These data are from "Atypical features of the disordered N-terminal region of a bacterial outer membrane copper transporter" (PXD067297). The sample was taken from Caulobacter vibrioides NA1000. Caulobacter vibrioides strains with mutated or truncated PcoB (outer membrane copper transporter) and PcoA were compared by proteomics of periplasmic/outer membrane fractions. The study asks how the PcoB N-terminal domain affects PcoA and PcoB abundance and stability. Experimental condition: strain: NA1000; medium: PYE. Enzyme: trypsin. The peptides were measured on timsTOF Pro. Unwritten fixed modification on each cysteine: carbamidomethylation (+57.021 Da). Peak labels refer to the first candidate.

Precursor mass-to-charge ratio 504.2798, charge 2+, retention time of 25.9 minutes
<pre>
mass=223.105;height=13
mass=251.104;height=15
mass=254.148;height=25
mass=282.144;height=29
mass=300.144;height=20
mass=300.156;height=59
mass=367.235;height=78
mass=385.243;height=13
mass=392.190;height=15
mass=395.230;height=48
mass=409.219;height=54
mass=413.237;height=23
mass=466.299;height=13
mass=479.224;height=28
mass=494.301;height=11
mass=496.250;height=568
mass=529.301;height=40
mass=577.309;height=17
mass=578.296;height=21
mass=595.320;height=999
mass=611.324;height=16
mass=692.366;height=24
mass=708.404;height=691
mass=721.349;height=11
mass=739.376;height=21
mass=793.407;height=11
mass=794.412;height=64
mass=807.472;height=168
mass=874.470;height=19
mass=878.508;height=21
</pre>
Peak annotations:
- 409.219: y3
- 496.250: y4
- 595.320: y5
- 708.404: y6
- 807.472: y7
- 878.508: y8
- 300.156: b3
- 413.237: b4
- 392.190: y3-17
- 479.224: y4-17
- 577.309: y5-18
- 578.296: y5-17
- 282.144: b3-18
- 395.230: b4-18
- 494.301: b5-18
- 385.243: a4
- 251.104: internal SY
Likeliest peptide: EAVIVSYAR
Certainty: 0.99
Close rivals: none close
Calculated mass: 1006.5447 Da | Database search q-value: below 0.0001 | From protein: acetyl-CoA C-acyltransferase (CCNA_03575, A0A0H3CFB3) | Position in protein: 3-11 | Organism: Caulobacter vibrioides | Observed mass: 1006.545 Da | Stretches of unproven order: Y7-R9